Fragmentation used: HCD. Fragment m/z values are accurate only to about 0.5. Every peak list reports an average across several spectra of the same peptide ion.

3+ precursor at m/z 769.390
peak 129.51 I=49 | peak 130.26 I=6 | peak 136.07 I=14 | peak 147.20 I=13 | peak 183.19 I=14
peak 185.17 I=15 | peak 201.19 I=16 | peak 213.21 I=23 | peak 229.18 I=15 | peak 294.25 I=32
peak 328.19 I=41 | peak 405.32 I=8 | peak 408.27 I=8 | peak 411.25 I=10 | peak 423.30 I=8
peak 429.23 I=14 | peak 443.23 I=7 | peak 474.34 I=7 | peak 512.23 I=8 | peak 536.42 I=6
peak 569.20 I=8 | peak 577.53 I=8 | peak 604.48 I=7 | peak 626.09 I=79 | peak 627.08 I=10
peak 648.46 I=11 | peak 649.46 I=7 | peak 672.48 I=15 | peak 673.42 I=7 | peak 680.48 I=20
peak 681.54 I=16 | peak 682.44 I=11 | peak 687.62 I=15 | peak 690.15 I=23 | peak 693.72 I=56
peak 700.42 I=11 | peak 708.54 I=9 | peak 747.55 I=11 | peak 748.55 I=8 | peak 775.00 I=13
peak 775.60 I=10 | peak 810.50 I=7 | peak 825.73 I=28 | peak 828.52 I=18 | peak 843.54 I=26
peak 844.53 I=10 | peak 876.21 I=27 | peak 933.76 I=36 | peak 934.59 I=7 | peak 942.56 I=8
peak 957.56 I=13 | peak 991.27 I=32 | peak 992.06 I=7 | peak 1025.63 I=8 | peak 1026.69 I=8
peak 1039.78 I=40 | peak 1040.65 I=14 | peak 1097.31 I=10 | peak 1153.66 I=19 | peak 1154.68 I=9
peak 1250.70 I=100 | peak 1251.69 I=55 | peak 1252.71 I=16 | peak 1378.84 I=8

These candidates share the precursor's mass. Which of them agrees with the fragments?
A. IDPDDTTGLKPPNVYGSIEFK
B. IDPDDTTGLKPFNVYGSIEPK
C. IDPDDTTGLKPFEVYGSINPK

A
How many b and y ions match? 22 for A, 15 for B and 15 for C.

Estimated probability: 99%
Peak assignments: 1250.70 (y11 or b12); 626.09 (y11++ or b12++); 693.72 (y19+++); 1039.78 (y19++); 933.76 (y17++); 991.27 (y18++); 294.25 (y2); 825.73 (y15++); 876.21 (y16++); 843.54 (y7); 690.15 (y12++); 680.48 (y6); 1153.66 (y10 or b11); 201.19 (a2); 229.18 (b2); 136.07 (immonium Y); 147.20 (y1); 775.00 (y14++); 1097.31 (y20++); 844.53 (y7 isotope); 577.53 (y10++ or b11++); 942.56 (y8); 408.27 (b8++); 405.32 (y3-H2O); 1378.84 (y12); 536.42 (y4); 130.26 (y1-NH3)